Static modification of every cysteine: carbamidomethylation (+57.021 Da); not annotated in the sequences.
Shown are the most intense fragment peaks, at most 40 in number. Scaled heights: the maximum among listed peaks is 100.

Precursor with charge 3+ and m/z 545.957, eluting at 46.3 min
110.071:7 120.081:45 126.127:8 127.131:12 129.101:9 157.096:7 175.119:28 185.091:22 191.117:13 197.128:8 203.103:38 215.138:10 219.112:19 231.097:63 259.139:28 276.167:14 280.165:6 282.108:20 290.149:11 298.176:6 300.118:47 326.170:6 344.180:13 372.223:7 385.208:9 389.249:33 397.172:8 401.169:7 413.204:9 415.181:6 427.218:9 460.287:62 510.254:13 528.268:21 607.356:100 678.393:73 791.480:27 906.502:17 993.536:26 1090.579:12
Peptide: TEITTPSDLAFAITR [99%]
PTMs: none; Calculated mass: 1634.8516 Da; Cleavages seen: 12 of 14; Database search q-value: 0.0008; Protein: SRPBCC domain-containing protein (KCV87_25035, A0AA45L3E4); Precursor neutral mass: 1634.849 Da; Order not shown by the fragments: T1-E2
Explained peaks: 175.119 -> y1 | 276.167 -> y2 | 389.249 -> y3 | 460.287 -> y4 | 607.356 -> y5 | 678.393 -> y6 | 791.480 -> y7 | 906.502 -> y8 | 993.536 -> y9 | 1090.579 -> y10 | 231.097 -> b2 | 344.180 -> b3 | 259.139 -> y2-NH3 | 372.223 -> y3-NH3 | 326.170 -> b3-H2O | 427.218 -> b4-H2O | 528.268 -> b5-H2O | 203.103 -> a2 | 157.096 -> internal-PS-CO | 185.091 -> internal-PS | 191.117 -> internal-AF-CO | 197.128 -> internal-IT-H2O | 215.138 -> internal-IT | 219.112 -> internal-AF | 282.108 -> internal-PSD-H2O | 290.149 -> internal-AFA | 300.118 -> internal-PSD | 401.169 -> internal-TPSD | 413.204 -> internal-PSDL | 120.081 -> immonium F

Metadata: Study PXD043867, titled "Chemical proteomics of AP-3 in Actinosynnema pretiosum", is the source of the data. In terms of species, the sample is from Actinosynnema pretiosum. The sample: strain: ATCC 31280; material: mycelium cell lysate; genotype: wild type; extract: photoaffinity probe pull-down, streptavidin enrichment; tmt mix: dead-YNE control probe (126) and QG-YNE AP-3 probe (127). Proteolysis: trypsin. How were the spectra acquired? On Orbitrap Fusion Lumos, using HCD.